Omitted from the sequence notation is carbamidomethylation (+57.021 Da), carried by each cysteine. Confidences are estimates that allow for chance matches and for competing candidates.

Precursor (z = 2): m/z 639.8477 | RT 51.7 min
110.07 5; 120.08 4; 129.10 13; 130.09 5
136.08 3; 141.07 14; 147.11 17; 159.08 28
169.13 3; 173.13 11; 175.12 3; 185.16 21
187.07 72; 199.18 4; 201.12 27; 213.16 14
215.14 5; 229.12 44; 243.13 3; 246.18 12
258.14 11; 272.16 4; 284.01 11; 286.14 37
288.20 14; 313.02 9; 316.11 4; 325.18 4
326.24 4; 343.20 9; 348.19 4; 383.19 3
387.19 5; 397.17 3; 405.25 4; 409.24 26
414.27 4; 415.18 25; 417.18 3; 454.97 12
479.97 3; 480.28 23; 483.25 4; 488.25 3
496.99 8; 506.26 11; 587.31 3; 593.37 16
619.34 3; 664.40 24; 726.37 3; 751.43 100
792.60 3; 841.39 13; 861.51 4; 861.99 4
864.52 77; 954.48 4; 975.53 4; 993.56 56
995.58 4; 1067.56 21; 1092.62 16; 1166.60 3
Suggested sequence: GEVEISALAYVK
Posterior probability: 99%
Alternative assignments: none in contention
Chemical formula: C58H95N13O19; Explained intensity: 74%; Bond coverage: 10 of 11; Taxon: Homo sapiens; Neutral mass: 1277.681 Da; Order taken from the database: G1-E2
Annotation: [(129.10, "y1-18"), (130.09, "y1-17"), (136.08, "immonium Y"), (147.11, "y1"), (159.08, "a2"), (173.13, "internal IS-28"), (187.07, "b2"), (201.12, "internal IS"), (215.14, "internal EI-28"), (229.12, "internal EV"), (243.13, "internal EI"), (246.18, "y2"), (258.14, "a3"), (272.16, "internal ISA"), (286.14, "b3"), (343.20, "internal SALA"), (348.19, "internal LAY"), (387.19, "a4"), (397.17, "b4-18"), (409.24, "y3"), (415.18, "b4"), (480.28, "y4"), (593.37, "y5"), (664.40, "y6"), (751.43, "y7"), (864.52, "y8"), (993.56, "y9"), (1092.62, "y10")]

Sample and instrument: Sample organism: Homo sapiens. The peptides come from proteins digested with trypsin. Method used for fragmentation: HCD.